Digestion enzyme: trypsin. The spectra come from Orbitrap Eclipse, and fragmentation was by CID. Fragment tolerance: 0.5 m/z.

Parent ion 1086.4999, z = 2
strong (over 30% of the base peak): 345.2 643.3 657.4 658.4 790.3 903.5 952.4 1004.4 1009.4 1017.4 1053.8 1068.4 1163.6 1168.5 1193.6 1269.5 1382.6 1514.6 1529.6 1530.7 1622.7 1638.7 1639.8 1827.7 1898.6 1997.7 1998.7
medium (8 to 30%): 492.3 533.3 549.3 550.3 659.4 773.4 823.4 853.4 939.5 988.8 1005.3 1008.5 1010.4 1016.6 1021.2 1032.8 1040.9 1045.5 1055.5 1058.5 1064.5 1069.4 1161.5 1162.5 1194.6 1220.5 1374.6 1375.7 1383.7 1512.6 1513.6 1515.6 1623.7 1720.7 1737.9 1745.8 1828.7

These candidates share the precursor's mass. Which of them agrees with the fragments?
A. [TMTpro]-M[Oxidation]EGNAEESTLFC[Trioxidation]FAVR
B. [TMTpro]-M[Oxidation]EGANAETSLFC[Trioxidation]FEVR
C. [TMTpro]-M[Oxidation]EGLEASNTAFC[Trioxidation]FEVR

Best fit: A

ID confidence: fairly high
Assigned peaks: 1529.6 (b11), 1997.7 (b15), 1382.6 (b10), 1827.7 (b13), 952.4 (b6), 1998.7 (b15 13C), 1168.5 (b8), 345.2 (y3), 1530.7 (b11 13C), 1269.5 (b9), 643.3 (y5), 1004.4 (y8), 903.5 (y7), 1898.6 (b14), 790.3 (y6), 823.4 (b5), 1828.7 (b13 13C), 1005.3 (y8 13C), 492.3 (y4), 1220.5 (y10), 1383.7 (b10 13C), 1720.7 (y15), 1064.5 (b7-NH3), 1512.6 (b11-NH3)